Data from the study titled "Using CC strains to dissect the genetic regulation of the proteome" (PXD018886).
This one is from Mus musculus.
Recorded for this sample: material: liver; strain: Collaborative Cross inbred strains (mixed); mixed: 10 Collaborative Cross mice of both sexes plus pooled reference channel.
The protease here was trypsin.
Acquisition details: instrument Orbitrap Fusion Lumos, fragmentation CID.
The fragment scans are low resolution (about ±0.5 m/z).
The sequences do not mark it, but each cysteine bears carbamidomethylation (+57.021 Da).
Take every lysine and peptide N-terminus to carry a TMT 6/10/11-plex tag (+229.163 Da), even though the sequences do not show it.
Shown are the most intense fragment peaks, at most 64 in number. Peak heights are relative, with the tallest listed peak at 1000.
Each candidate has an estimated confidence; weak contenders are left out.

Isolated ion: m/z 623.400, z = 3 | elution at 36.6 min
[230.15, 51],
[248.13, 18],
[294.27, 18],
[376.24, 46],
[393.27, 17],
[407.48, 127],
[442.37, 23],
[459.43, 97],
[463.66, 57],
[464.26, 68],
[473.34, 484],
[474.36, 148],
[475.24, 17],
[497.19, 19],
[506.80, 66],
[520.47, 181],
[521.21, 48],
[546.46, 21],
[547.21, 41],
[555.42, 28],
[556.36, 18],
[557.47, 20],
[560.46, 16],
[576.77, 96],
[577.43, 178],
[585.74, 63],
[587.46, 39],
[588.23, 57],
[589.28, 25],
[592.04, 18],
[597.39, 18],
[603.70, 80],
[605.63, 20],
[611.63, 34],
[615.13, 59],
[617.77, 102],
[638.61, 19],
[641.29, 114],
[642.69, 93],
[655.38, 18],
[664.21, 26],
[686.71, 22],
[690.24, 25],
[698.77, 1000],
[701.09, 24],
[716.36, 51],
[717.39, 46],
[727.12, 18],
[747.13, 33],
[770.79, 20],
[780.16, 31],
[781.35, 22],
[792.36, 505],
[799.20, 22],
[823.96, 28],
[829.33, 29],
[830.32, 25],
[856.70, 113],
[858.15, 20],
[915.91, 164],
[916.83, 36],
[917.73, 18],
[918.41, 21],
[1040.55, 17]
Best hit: KPEIILQDPK
Estimated probability: 99%
Could also be: n/a
PTMs: only the fixed ones; Bond coverage: 7 of 9; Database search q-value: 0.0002
Fragment ions: 376.24 -> y1+ | 473.34 -> y2+ | 588.23 -> y3+ | 716.36 -> y4+ | 829.33 -> y5+ | 587.46 -> b1+ | 407.48 -> b3++ | 520.47 -> b5++ | 576.77 -> b6++ | 698.77 -> b8++ | 747.13 -> b9++ | 641.29 -> y9++ or b7++ | 617.77 -> p-H2O+++ | 474.36 -> y2+ M+1 | 589.28 -> y3+ M+1